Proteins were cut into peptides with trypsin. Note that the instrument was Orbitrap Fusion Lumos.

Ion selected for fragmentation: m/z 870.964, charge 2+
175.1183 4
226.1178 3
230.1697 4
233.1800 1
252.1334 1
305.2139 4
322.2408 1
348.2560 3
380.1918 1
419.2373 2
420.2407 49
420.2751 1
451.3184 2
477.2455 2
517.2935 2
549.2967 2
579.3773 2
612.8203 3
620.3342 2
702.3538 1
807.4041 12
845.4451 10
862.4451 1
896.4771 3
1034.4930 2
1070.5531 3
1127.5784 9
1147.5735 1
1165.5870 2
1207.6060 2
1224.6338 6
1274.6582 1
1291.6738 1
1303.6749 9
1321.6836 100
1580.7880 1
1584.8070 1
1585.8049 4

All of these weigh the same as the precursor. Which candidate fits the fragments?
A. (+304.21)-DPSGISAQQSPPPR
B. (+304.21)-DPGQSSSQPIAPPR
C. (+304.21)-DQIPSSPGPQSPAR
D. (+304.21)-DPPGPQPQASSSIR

Option: D; peptide: (+304.21)-DPPGPQPQASSSIR.

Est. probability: 99%
Matched peaks: [(175.1183, "y1"), (226.1178, "internal PQ"), (252.1334, "internal PPG"), (305.2139, "tag ion"), (380.1918, "internal PGPQ"), (420.2407, "b1"), (477.2455, "internal PPGPQ"), (517.2935, "b2"), (549.2967, "y5"), (612.8203, "y12^2+"), (620.3342, "y6"), (845.4451, "y8"), (862.4451, "parent-NH3^2+"), (896.4771, "b6"), (1070.5531, "y10"), (1127.5784, "y11"), (1207.6060, "y12-NH3"), (1224.6338, "y12"), (1303.6749, "y13-H2O"), (1321.6836, "y13")]